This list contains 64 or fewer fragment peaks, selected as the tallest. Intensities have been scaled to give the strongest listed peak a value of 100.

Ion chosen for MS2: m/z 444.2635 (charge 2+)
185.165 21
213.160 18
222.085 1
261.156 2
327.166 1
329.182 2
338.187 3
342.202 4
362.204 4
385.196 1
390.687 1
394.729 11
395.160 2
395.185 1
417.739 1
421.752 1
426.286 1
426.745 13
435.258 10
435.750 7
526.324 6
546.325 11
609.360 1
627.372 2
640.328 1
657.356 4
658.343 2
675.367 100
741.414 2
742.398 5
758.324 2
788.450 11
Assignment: VLEK(prop)TNK (fairly high)
Precursor error: +0.1 ppm
Bonds covered: 6 of 6
Assignments: 261.16 y2, 362.20 y3, 546.33 y4, 675.37 y5, 338.19 y5^2, 788.45 y6, 394.73 y6^2, 213.16 b2, 342.20 b3, 526.32 b4, 627.37 b5, 741.41 b6, 657.36 y5-H2O, 658.34 y5-NH3, 329.18 y5-H2O^2, 609.36 b5-H2O, 185.17 a2, 435.26 precursor-H2O^2, 435.75 precursor-NH3^2

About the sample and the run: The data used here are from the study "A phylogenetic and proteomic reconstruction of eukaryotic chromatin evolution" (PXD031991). Sample conditions: organism: Acanthamoeba castellanii; extract: acid-extracted histones. Digest: trypsin. The spectra come from Orbitrap Fusion Lumos, and fragmentation was by CID.